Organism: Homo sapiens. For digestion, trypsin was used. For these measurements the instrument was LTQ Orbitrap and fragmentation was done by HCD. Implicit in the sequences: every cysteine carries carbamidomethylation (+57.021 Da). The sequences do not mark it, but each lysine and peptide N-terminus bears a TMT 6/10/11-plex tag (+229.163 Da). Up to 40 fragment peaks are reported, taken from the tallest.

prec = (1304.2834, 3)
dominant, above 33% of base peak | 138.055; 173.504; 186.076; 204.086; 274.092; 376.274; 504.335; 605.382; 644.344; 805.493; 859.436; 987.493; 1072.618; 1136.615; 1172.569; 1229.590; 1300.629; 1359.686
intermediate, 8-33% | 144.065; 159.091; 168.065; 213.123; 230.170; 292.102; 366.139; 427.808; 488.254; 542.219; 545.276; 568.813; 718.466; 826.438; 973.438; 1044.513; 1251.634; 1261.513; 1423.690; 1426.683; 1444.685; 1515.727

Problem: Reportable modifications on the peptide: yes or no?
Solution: Yes, modified as follows: oxidation on M30.

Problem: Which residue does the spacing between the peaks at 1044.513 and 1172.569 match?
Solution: Taking the difference yields 128.056, in agreement with glutamine (Q), residue mass 128.059.

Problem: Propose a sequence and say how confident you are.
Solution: EEGVSQQGQGAGSAPSGSGSSWVQGDDPSM(ox)SLTQK
Certainty: very strong
Alternatives: none

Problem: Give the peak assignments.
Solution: 376.274 = y1; 504.335 = y2; 605.382 = y3; 718.466 = y4; 805.493 = y5; 1136.615 = y8; 568.813 = y8^2+; 1251.634 = y9; 1423.690 = y11; 488.254 = b2; 545.276 = b3; 644.344 = b4; 859.436 = b6; 987.493 = b7; 1044.513 = b8; 1172.569 = b9; 1229.590 = b10; 1300.629 = b11; 1444.685 = b13; 1515.727 = b14; 1072.618 = y8-CH4SO; 1359.686 = y11-CH4SO; 1426.683 = b13-H2O; 159.091 = immonium W; 230.170 = tag ion

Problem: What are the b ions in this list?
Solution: b2, b3, b4, b6, b7, b8, b9, b10, b11, b13 and b14.